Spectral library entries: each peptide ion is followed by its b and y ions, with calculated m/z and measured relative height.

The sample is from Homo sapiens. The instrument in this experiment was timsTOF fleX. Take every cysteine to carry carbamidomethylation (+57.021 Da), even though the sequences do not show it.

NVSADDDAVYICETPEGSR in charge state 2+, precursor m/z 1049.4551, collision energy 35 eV
[545.2678, 44.3] (y5)
[602.2416, 100.0] (b6)
[646.3155, 21.4] (y6)
[717.2686, 45.0] (b7)
[775.3581, 37.4] (y7)
[788.3057, 67.9] (b8)
[887.3741, 33.6] (b9)
[935.3887, 40.5] (y8)
[1048.4728, 15.3] (y9)
[1050.4375, 75.6] (b10)
[1163.5215, 38.9] (b11)
[1211.5361, 26.7] (y10)
[1310.6045, 6.9] (y11)
[1323.5521, 29.0] (b12)

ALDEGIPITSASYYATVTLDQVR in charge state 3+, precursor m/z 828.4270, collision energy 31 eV
[274.1874, 64.8] (y2)
[300.1554, 44.1] (b3)
[402.2459, 32.4] (y3)
[429.1980, 25.1] (b4)
[486.2195, 52.0] (b5)
[501.7826, 30.2] (y9 2+)
[517.2729, 34.6] (y4)
[599.3035, 63.1] (b6)
[630.3569, 48.6] (y5)
[696.3563, 6.1] (b7)
[731.4046, 100.0] (y6)
[809.4404, 11.7] (b8)
[830.4730, 47.5] (y7)
[910.4880, 28.5] (b9)
[931.5208, 25.1] (y8)
[942.9887, 46.4] (y17 2+)
[999.5308, 34.6] (y18 2+)
[1002.5579, 14.0] (y9)
[1028.0415, 44.7] (y19 2+)
[1068.5571, 16.2] (b11)
[1092.5627, 41.9] (y20 2+)
[1150.0763, 39.7] (y21 2+)
[1155.5892, 39.7] (b12)
[1165.6212, 14.0] (y10)
[1318.6525, 17.3] (b13)
[1481.7158, 16.8] (b14)

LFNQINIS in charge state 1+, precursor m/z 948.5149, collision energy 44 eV
[375.2027, 32.5] (b3)
[503.2613, 56.2] (b4)
[616.3453, 13.7] (b5)
[688.3624, 57.5] (y6)
[730.3882, 100.0] (b6)
[843.4723, 70.0] (b7)

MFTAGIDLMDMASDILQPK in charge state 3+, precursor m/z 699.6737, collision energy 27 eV
[244.1656, 64.6] (y2)
[299.6998, 71.6] (y5 2+)
[372.2242, 18.1] (y3)
[380.1638, 26.0] (b3)
[485.3082, 60.6] (y4)
[598.3923, 55.1] (y5)
[621.3065, 39.4] (b6)
[713.4192, 100.0] (y6)
[736.3334, 40.2] (b7)
[800.4512, 55.1] (y7)
[849.4175, 65.3] (b8)
[871.4883, 46.5] (y8)
[909.9525, 80.3] (y17 2+)
[980.4580, 7.1] (b9)
[1002.5289, 47.2] (y9)
[1095.4850, 66.9] (b10)
[1117.5558, 34.6] (y10)
[1248.5963, 58.3] (y11)
[1297.5625, 7.1] (b12)

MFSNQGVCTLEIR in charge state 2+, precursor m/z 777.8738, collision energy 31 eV
[279.1162, 66.2] (b2)
[288.2030, 47.2] (y2)
[366.1482, 59.0] (b3)
[417.2456, 20.5] (y3)
[480.1911, 72.5] (b4)
[530.3297, 56.7] (y4)
[608.2497, 100.0] (b5)
[631.3774, 63.0] (y5)
[665.2712, 35.4] (b6)
[764.3396, 16.5] (b7)
[791.4080, 89.7] (y6)
[890.4764, 55.1] (y7)
[924.3702, 29.9] (b8)
[947.4979, 52.0] (y8)
[1025.4180, 53.6] (b9)
[1075.5564, 39.4] (y9)
[1138.5020, 33.9] (b10)
[1189.5994, 35.4] (y10)
[1276.6315, 36.2] (y11)